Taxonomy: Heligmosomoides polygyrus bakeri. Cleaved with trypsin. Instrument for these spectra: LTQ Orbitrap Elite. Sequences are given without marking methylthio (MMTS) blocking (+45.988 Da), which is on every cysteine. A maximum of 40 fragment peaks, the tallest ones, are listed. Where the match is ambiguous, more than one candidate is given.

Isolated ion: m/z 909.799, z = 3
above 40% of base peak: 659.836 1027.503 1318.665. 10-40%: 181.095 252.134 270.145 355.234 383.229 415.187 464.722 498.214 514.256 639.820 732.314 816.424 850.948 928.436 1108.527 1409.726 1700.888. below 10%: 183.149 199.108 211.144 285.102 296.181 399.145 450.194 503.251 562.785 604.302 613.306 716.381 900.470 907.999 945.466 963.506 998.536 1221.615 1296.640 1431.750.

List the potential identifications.
M(ox)HNVYAPVVPTAIPIYEPLRPGCK
Posterior probability: 0.99

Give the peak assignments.
mz,ion
1318.665,y11
1027.503,b9
659.836,y11²⁺
732.314,b6
252.134,internal-PTA-H2O
270.145,internal-PTA
928.436,b8
514.256,b9²⁺
639.820,b12-H2O²⁺
383.229,internal-PTAI
1108.527,y9
816.424,y7
850.948,y15²⁺
415.187,b7²⁺
498.214,b4
1700.888,y15
464.722,b8²⁺
1409.726,b13
285.102,b2
604.302,b11-H2O²⁺
183.149,internal-IP-CO
1296.640,b12
945.466,y8
998.536,y18²⁺
199.108,internal-PT
211.144,internal-IP
613.306,b11²⁺
399.145,b3
716.381,y12²⁺
1221.615,y10
1431.750,y12
963.506,b9-CH4SO
503.251,internal-PIYE
562.785,b10²⁺

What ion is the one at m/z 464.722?
m/z 464.722: b8²⁺, the first 8 residues (MHNVYAPV), charge 2+.